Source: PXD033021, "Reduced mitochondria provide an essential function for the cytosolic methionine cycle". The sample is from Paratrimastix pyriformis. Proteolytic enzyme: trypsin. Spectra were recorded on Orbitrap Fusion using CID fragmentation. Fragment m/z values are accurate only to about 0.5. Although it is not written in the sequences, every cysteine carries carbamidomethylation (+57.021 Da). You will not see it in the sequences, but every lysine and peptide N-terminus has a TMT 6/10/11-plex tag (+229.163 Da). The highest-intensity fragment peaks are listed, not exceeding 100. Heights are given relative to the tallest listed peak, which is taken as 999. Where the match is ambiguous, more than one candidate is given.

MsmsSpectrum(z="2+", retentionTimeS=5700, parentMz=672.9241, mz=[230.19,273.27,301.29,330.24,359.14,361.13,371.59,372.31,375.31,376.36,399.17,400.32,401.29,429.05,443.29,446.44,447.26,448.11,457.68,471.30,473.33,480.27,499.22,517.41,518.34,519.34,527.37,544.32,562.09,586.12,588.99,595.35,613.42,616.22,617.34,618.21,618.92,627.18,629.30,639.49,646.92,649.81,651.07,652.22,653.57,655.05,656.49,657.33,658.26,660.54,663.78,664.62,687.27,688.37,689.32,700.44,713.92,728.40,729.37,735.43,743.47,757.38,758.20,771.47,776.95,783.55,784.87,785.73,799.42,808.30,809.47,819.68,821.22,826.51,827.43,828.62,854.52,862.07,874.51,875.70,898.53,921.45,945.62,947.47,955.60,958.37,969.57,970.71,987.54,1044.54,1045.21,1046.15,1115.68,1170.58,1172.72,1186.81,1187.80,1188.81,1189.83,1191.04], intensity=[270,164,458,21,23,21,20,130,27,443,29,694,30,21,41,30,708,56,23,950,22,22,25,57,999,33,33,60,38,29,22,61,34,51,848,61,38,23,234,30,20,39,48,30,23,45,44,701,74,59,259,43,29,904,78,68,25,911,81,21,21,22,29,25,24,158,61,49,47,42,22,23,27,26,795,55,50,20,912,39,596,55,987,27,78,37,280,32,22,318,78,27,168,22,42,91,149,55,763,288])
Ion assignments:
273.27: a(1)
301.29: b(1)
372.31: a(2)
376.36: y(1)
400.32: b(2)
401.29: b(2) iso1
443.29: a(3)
447.26: y(2)
448.11: y(2) iso1
471.30: b(3)
518.34: y(3)
519.34: y(3) iso1
617.34: y(4)
618.21: y(4) iso1
629.30: a(4)
657.33: b(4)
658.26: b(4) iso1
663.78: parent-H2O 2+
688.37: y(5)
689.32: y(5) iso1
700.44: a(5)
728.40: b(5)
729.37: b(5) iso1
827.43: b(6)
828.62: b(6) iso1
874.51: y(6)
875.70: y(6) iso1
898.53: b(7)
945.62: y(7)
969.57: b(8)
970.71: b(8) iso1
1044.54: y(8)
ID: AVAWAVAAK
Confidence: high, 99%
Alternative assignments: none
PTMs: only the fixed ones; Elemental formula: C58[13C]8H107N13[15N]2O14; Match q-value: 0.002